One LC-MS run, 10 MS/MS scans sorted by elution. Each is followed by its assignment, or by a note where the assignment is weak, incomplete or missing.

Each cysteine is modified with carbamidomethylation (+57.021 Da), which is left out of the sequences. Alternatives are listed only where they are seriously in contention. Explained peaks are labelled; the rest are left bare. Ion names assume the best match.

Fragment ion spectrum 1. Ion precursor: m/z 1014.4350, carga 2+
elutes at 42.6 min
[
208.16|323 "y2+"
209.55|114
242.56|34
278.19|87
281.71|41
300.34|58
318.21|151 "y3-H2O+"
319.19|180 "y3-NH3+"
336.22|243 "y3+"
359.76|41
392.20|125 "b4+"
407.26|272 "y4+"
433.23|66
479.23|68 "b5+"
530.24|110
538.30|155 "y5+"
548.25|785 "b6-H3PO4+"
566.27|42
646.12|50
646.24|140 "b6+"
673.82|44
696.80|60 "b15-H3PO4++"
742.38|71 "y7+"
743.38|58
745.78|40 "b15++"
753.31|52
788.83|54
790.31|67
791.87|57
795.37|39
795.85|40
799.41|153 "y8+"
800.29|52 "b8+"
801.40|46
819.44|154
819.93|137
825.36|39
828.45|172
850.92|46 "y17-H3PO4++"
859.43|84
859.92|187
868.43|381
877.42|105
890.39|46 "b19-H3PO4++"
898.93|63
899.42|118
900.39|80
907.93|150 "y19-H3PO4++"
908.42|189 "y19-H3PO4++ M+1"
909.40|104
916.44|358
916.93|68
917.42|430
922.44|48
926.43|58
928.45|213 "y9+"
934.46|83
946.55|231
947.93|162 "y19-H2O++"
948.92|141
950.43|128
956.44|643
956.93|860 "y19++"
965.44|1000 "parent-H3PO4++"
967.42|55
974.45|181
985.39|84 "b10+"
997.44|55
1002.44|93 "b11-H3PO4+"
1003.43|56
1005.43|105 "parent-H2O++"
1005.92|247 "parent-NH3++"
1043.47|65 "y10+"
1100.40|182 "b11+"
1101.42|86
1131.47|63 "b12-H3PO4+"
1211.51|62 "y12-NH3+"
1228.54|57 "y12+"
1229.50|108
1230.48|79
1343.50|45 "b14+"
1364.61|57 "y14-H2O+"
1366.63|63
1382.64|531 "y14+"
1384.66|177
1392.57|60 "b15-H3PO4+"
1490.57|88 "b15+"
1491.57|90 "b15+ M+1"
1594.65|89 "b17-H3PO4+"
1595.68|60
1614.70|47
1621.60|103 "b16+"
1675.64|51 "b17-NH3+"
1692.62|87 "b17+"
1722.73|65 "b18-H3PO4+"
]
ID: DGGR(+6)SS(ph)PGGQDEGGFMAQGK(+4)
ID confidence: 98%
Mods: a heavy SILAC label on R4, phosphorylation on S6 and a SILAC label on K20
Cleavages seen: 14 of 19
Protein's organism: Homo sapiens

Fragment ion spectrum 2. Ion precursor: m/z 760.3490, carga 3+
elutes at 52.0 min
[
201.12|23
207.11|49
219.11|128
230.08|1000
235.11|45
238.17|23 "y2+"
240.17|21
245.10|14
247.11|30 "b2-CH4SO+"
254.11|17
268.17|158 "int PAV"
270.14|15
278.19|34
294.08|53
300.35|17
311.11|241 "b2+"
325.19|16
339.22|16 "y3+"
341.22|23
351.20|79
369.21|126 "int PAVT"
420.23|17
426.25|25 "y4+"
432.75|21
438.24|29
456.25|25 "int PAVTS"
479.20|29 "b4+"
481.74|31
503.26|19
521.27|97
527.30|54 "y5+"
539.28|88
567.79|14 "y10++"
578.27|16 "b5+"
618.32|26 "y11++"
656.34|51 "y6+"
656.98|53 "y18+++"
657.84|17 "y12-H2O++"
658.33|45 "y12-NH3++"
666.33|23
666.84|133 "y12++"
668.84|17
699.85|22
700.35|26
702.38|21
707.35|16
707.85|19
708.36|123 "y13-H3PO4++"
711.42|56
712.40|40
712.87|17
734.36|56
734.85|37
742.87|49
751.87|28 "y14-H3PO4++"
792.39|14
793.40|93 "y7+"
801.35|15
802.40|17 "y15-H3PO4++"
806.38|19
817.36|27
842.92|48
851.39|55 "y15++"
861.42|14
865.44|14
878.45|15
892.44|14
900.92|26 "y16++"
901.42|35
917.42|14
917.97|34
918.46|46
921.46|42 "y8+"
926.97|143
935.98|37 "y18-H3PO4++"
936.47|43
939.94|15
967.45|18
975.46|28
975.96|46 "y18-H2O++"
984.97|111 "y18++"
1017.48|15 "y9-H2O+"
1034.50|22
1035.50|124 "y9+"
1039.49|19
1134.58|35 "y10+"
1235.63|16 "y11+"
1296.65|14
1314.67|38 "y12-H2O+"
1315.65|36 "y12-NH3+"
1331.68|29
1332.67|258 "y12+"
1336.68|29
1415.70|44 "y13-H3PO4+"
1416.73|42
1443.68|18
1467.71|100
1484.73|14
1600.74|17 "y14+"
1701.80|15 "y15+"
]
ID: YM(ox)PAVTST(ph)PTVNQHETSTSK(+4)
ID confidence: 90%
Lower-ranked matches: YM(ox)PAVTS(ph)TPTVNQHETSTSK(+4) (prob. 5%)
The site of the modification is ambiguous.
Mods: oxidation on M2, phosphorylation on T8 and a SILAC label on K20
Cleavages seen: 15 of 19
Protein's organism: Homo sapiens

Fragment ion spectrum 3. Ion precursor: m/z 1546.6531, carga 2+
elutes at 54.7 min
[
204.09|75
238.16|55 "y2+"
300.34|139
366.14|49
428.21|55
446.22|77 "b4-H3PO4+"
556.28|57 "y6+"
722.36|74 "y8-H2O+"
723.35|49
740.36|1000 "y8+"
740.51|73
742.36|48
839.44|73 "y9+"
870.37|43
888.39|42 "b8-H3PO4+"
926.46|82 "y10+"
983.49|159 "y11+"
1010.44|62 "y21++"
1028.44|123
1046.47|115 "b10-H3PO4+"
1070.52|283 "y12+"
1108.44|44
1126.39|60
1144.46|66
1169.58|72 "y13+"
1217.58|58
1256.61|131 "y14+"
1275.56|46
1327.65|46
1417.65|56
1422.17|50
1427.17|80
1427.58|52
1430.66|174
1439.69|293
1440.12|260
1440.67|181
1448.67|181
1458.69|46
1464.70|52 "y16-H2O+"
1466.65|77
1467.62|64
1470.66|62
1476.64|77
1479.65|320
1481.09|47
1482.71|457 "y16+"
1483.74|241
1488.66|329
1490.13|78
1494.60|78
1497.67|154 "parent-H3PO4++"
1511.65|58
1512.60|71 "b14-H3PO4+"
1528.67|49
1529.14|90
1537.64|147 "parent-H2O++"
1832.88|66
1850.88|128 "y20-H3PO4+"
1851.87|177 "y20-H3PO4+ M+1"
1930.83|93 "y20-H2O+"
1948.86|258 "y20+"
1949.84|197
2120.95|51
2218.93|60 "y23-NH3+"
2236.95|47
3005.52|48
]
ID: EDK(+4)S(ph)PSEESAPTTS(ph)PESVSGSVPSSGSSGR(+6)
ID confidence: 70%
Lower-ranked matches: EDK(+4)SPS(ph)EESAPTTS(ph)PESVSGSVPSSGSSGR(+6) (prob. 10%); EDK(+4)SPSEES(ph)APTTS(ph)PESVSGSVPSSGSSGR(+6) (prob. 5%); something unlisted (prob. 15%)
The site of the modification is ambiguous.
Protein's organism: Homo sapiens

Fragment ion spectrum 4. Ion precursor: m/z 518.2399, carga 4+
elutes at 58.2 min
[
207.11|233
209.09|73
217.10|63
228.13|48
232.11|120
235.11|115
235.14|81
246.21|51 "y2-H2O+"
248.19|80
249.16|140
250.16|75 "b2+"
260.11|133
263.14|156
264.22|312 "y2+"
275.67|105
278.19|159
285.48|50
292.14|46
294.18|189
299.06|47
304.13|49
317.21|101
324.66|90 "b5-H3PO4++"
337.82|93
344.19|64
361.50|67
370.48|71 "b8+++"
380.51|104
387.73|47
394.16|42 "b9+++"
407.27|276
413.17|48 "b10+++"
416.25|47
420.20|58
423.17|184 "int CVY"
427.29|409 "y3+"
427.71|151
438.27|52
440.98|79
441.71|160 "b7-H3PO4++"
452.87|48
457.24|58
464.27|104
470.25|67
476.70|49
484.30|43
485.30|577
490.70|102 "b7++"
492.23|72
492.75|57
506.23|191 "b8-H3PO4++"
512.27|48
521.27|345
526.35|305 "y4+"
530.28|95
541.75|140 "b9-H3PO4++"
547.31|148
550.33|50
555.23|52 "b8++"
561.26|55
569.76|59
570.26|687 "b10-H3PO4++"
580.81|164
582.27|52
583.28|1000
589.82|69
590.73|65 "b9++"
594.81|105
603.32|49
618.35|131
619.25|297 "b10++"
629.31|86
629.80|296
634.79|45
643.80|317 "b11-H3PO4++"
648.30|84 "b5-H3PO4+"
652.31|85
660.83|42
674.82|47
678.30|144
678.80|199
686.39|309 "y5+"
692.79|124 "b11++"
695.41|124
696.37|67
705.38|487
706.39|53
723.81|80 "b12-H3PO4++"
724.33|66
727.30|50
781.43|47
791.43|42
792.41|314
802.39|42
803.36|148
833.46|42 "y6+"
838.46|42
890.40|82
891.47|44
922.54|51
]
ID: SR(+6)S(ph)R(+6)S(ph)PHEAGFCVYLK(+4)
ID confidence: 75%
Lower-ranked matches: S(ph)R(+6)SR(+6)S(ph)PHEAGFCVYLK(+4) (prob. 20%)
The site of the modification is ambiguous.
Protein's organism: Homo sapiens

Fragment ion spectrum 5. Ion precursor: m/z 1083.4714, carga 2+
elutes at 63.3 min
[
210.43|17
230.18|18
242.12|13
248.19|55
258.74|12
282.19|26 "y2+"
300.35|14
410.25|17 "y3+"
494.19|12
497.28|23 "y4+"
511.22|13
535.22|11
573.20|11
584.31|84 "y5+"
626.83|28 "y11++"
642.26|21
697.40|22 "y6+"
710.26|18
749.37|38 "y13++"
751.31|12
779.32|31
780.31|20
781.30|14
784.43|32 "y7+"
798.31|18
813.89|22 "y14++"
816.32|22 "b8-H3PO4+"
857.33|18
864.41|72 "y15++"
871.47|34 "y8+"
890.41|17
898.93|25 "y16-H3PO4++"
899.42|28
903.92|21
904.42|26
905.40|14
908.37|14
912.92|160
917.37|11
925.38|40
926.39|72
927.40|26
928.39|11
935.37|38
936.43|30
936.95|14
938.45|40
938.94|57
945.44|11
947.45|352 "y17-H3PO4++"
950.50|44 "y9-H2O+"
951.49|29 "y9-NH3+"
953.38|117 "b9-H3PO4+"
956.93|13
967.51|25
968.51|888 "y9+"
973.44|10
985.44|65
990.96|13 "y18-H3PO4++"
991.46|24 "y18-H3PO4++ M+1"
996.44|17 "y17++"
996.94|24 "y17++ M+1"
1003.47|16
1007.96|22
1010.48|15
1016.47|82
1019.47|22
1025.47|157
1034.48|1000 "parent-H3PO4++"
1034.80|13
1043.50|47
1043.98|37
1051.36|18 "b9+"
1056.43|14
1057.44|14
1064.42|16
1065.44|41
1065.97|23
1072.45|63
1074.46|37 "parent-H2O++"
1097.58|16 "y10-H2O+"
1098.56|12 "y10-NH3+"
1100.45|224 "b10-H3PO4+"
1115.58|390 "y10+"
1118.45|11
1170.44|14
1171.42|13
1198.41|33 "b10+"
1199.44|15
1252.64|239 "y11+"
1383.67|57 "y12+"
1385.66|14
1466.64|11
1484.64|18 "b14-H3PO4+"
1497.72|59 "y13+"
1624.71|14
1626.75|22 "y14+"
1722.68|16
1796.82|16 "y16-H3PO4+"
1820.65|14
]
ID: SSPS(ph)TENMHFPSSISSQTR(+6)
ID confidence: 95%
Mods: phosphorylation on S4 and a heavy SILAC label on R19
Cleavages seen: 15 of 18
Protein's organism: Homo sapiens

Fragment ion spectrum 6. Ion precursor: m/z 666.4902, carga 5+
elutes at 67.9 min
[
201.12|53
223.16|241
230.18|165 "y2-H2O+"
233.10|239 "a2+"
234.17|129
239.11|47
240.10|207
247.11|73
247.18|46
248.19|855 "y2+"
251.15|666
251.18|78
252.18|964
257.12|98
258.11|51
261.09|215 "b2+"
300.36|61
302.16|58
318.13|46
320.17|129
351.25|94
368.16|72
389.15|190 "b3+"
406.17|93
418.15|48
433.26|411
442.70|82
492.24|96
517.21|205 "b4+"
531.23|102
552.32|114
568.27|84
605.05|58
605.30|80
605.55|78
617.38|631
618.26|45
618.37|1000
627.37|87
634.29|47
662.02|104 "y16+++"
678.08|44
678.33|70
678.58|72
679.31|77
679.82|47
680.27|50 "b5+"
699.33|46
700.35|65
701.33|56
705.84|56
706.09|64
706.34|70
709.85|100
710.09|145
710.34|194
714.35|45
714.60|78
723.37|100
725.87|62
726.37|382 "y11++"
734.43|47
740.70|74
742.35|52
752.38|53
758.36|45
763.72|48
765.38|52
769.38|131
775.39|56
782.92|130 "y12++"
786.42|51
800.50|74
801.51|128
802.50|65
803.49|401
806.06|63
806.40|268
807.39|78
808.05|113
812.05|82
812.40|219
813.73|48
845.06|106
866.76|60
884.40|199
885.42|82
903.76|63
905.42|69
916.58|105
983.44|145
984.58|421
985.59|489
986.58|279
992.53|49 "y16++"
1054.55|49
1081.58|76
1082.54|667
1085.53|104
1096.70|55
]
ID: MEQQYES(ph)S(ph)SDGTEK(+4)LPER(+6)EEICHFPK(+4)
ID confidence: 30%
Lower-ranked matches: MEQQYES(ph)SS(ph)DGTEK(+4)LPER(+6)EEICHFPK(+4) (prob. 25%); MEQQYESS(ph)S(ph)DGTEK(+4)LPER(+6)EEICHFPK(+4) (prob. 20%); something unlisted (prob. 25%)
The site of the modification is ambiguous.

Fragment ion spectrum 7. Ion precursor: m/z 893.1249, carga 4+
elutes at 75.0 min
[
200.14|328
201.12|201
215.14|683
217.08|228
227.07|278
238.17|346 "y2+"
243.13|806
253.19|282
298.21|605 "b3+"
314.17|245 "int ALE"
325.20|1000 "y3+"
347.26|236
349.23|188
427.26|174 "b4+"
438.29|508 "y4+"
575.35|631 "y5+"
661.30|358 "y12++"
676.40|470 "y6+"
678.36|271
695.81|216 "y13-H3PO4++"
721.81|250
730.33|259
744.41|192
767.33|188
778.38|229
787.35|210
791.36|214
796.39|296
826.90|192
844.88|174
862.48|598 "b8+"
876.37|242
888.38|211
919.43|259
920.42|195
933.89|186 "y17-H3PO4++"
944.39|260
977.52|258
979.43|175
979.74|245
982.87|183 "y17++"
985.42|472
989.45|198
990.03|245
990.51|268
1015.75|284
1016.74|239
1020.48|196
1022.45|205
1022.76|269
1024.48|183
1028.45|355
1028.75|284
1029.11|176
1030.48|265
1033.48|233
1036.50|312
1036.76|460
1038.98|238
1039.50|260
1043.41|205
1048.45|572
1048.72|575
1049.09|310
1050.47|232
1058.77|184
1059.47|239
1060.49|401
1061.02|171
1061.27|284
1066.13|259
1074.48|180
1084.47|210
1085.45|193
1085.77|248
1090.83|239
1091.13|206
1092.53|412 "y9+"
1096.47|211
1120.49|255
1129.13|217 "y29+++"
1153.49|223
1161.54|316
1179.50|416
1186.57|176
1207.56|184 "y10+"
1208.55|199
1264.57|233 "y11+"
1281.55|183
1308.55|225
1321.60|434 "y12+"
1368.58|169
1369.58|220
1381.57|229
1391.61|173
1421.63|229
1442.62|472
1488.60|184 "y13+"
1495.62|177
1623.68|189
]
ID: IALESEGR(+6)PEEQMESDNCS(ph)GGDDDWTHLSSK(+4)
ID confidence: 80%
Lower-ranked matches: IALESEGR(+6)PEEQMES(ph)DNCSGGDDDWTHLSSK(+4) (prob. 15%)
The site of the modification is ambiguous.
Protein's organism: Homo sapiens

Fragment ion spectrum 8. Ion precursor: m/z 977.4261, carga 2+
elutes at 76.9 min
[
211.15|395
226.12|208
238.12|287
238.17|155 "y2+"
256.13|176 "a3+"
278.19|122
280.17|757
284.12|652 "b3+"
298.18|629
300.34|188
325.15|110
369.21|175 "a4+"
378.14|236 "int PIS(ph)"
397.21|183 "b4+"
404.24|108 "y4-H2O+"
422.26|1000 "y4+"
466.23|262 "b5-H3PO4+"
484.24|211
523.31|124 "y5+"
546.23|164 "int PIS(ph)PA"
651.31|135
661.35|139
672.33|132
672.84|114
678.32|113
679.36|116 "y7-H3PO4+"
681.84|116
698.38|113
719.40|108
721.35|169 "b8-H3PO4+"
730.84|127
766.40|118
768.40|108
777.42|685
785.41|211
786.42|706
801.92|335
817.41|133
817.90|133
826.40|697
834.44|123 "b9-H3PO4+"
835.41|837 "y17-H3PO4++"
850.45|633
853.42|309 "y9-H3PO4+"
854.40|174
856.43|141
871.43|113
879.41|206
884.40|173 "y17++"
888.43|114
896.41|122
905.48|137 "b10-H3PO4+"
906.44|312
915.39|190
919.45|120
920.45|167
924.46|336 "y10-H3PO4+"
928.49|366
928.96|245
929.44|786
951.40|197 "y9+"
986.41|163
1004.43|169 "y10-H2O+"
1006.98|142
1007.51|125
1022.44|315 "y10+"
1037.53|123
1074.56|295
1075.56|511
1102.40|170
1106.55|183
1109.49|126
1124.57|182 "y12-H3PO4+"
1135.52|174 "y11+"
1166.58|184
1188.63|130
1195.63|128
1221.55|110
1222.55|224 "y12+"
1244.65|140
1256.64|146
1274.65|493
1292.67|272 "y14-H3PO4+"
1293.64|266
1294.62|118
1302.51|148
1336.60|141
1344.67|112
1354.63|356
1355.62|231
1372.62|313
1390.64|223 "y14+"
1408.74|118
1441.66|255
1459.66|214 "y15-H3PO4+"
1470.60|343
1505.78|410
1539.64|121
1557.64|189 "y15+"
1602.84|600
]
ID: DAPIS(ph)PASIASSS(ph)STPSSK(+4)
ID confidence: 40%
Lower-ranked matches: DAPIS(ph)PASIASSSS(ph)TPSSK(+4) (prob. 35%); DAPIS(ph)PASIASS(ph)SSTPSSK(+4) (prob. 10%); DAPIS(ph)PASIASSSST(ph)PSSK(+4) (prob. 10%)
The site of the modification is ambiguous.
Protein's organism: Homo sapiens

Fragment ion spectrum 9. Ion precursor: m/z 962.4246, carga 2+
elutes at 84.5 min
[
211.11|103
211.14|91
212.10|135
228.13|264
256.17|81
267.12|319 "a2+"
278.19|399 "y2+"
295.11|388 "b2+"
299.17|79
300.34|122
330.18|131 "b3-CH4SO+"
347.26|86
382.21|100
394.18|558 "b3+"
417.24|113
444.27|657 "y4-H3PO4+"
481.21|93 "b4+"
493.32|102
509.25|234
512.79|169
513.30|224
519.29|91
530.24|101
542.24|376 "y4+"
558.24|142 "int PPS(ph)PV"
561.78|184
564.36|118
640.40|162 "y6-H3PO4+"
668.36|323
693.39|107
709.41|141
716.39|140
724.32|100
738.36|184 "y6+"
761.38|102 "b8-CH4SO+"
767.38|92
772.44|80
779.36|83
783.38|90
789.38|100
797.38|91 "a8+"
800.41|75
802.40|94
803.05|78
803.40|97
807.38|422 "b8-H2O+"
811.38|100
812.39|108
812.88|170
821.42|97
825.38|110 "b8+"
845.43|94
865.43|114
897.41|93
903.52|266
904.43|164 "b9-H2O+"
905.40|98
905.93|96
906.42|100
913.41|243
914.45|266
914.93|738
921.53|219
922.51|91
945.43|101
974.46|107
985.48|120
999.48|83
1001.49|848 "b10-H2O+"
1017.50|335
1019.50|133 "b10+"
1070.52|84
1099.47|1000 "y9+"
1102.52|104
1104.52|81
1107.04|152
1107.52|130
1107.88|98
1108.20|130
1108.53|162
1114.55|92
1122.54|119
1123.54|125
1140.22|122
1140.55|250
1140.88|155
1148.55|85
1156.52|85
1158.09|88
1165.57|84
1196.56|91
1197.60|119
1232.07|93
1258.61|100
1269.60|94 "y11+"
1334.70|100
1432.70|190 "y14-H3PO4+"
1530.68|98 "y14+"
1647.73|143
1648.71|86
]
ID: M(ox)FVSSSGLPPS(ph)PVPS(ph)PR(+6)
ID confidence: 99%
Mods: oxidation on M1, phosphorylation on S11, phosphorylation on S15 and a heavy SILAC label on R17
Cleavages seen: 9 of 16
Protein's organism: Homo sapiens

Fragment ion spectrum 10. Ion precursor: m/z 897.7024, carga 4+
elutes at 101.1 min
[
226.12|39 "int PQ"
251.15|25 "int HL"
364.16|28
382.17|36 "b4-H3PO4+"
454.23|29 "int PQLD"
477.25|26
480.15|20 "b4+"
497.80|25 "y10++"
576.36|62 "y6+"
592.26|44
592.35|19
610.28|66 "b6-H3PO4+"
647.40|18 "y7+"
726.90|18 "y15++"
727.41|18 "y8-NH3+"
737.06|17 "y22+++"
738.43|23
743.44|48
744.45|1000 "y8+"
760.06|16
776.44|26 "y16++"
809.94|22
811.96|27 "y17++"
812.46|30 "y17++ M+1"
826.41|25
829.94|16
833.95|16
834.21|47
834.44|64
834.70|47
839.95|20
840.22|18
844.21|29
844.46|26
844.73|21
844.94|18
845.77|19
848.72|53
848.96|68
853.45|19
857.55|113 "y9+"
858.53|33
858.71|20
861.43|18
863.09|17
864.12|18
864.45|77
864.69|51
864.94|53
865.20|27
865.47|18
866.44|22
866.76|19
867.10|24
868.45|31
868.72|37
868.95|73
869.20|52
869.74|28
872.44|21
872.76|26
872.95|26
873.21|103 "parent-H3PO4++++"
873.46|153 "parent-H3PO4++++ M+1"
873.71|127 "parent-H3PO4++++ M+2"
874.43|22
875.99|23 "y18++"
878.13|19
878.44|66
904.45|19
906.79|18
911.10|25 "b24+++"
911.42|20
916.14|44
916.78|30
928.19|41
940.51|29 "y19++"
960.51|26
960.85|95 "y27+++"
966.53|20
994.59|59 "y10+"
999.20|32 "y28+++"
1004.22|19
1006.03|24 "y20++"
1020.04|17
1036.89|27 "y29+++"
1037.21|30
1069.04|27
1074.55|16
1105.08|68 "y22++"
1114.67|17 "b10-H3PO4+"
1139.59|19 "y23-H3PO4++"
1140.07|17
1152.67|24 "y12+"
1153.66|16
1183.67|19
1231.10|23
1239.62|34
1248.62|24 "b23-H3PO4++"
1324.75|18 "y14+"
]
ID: S(ph)SPQLDPLR(+6)K(+4)S(ph)PTMEQAVQTASAHLPAPAAVGR(+6)
ID confidence: 50%
Lower-ranked matches: SS(ph)PQLDPLR(+6)K(+4)S(ph)PTMEQAVQTASAHLPAPAAVGR(+6) (prob. 45%)
The site of the modification is ambiguous.
Protein's organism: Homo sapiens

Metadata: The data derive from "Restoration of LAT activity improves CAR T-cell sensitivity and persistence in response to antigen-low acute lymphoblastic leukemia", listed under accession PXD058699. The sample analysed here came from Homo sapiens. Proteolysis: trypsin. Note that the data were acquired on Q Exactive HF-X with HCD fragmentation.